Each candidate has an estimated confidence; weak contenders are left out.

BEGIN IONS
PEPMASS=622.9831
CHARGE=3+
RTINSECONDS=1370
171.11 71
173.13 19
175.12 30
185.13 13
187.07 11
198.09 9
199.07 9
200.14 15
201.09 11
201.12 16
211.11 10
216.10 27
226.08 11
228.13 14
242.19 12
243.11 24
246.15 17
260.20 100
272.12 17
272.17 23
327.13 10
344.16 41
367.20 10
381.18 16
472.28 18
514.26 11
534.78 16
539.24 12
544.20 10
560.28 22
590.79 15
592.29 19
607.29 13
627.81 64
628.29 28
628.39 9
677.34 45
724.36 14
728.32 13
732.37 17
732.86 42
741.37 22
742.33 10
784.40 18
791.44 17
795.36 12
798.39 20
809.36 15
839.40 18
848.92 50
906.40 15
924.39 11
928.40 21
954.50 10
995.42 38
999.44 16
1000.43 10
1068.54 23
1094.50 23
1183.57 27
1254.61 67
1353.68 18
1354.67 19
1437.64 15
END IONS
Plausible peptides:
  AVTNQVADNYYRPDLK (prob. 99%)
Mass error: +0.2 ppm
Share of listed intensity explained: 63%
Bonds covered: 11 of 15
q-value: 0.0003
Peak labels: b2 at 171.11 | int(VT-CO) at 173.13 | int(AD) at 187.07 | int(TN-H2O) at 198.09 | int(QV-CO) at 200.14 | int(VT) at 201.12 | int(TN) at 216.10 | int(QV) at 228.13 | y2-H2O at 242.19 | int(NQ) at 243.11 | y2 at 260.20 | int(TNQ) at 344.16 | y4 at 472.28 | b5 at 514.26 | y8^2 at 534.78 | y9^2 at 592.29 | y10^2 at 627.81 | y11^2 at 677.34 | y12-H2O^2 at 732.37 | y12-NH3^2 at 732.86 | y12^2 at 741.37 | y6 at 791.44 | b14-H2O^2 at 795.36 | y13^2 at 798.39 | y14^2 at 848.92 | y7 at 954.50 | y8 at 1068.54 | y9 at 1183.57 | y10 at 1254.61 | y11 at 1353.68 | y11+i at 1354.67

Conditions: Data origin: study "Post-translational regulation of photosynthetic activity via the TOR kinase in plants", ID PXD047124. Biological source: Nicotiana benthamiana. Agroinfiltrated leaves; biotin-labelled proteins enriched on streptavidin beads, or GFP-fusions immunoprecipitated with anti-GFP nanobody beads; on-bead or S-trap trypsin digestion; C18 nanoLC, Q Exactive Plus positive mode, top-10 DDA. Experimental condition: material: leaf; treatment: biotin labelling; time: 30 min; extract: streptavidin enrichment of biotinylated proteins. Digestion was done with trypsin. Fragmentation mode: HCD.